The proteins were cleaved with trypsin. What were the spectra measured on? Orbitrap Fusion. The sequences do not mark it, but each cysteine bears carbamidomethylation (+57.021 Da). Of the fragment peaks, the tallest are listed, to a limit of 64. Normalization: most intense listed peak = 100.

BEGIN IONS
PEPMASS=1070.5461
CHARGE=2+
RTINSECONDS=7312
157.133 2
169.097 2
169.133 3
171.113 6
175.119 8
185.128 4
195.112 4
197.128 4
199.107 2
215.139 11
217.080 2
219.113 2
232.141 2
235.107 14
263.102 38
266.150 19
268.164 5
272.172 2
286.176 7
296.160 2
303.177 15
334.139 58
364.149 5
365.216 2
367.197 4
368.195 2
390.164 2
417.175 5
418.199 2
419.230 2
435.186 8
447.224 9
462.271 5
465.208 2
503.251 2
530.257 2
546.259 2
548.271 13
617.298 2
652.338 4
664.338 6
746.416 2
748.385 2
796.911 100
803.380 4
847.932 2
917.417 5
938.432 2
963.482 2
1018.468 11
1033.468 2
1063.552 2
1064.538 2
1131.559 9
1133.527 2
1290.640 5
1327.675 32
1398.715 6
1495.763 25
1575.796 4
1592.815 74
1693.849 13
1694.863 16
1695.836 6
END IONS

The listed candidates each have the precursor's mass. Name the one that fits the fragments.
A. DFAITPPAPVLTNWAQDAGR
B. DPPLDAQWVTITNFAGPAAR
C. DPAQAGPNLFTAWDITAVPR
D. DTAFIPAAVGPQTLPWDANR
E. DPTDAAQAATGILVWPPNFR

A

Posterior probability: 0.99
Peak labels: 175.119 [y1], 232.141 [y2], 303.177 [y3], 418.199 [y4], 546.259 [y5], 617.298 [y6], 803.380 [y7], 917.417 [y8], 1018.468 [y9], 1131.559 [y10], 1327.675 [y12], 664.338 [y12++], 1398.715 [y13], 1495.763 [y14], 748.385 [y14++], 1592.815 [y15], 796.911 [y15++], 1693.849 [y16], 263.102 [b2], 334.139 [b3], 447.224 [b4], 548.271 [b5], 1575.796 [y15-NH3], 530.257 [b5-H2O], 235.107 [a2], 419.230 [a4], 157.133 [int AI-CO], 169.097 [int PA], 169.133 [int PV-CO], 171.113 [int TP-CO], 185.128 [int AI], 195.112 [int PP], 197.128 [int PV], 199.107 [int TP], 215.139 [int IT], 219.113 [int FA], 266.150 [int PPA], 268.164 [int APV], 286.176 [int AIT], 296.160 [int TPP], 365.216 [int PAPV], 367.197 [int TPPA], 462.271 [int PPAPV], 1694.863 [y16 M+1]